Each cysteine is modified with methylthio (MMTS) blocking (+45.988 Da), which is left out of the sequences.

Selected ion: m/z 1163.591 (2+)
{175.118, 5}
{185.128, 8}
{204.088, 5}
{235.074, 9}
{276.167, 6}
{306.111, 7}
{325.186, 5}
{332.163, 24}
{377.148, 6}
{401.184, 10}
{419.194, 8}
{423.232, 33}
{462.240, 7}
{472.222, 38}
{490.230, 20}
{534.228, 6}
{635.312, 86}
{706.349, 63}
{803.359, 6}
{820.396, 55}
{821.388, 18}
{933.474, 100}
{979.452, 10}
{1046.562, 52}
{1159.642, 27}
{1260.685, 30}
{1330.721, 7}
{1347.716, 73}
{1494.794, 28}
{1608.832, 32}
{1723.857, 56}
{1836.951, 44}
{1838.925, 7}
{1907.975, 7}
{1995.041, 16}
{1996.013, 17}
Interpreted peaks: 175.118 = y1 | 276.167 = y2 | 423.232 = y3 | 635.312 = y5 | 706.349 = y6 | 820.396 = y7 | 933.474 = y8 | 1046.562 = y9 | 1159.642 = y10 | 1260.685 = y11 | 1347.716 = y12 | 1494.794 = y13 | 1608.832 = y14 | 1723.857 = y15 | 1836.951 = y16 | 1907.975 = y17 | 185.128 = b2 | 332.163 = b3 | 419.194 = b4 | 490.230 = b5 | 979.452 = b9 | 803.359 = y7-NH3 | 401.184 = b4-H2O | 472.222 = b5-H2O | 235.074 = M[Oxidation]S internal | 306.111 = M[Oxidation]SA internal
Rank 1: AIM[Oxidation]SALDNFSTLILNAPDFTR, 99%
Chemical formula: C103H164N26O33S | Calculated mass: 2325.1675 Da | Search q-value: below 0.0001 | Protein match: Uridine permease (FUI1, P38196) | Location: 335-355 | Species: Saccharomyces cerevisiae

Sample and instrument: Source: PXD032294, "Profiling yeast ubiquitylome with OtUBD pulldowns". This sample is of Saccharomyces cerevisiae origin. Sample details: material: whole cell lysate, affinity pulldown eluate; medium: YPD; time: mid-exponential phase. Proteolytic enzyme: trypsin. Spectra from Q Exactive.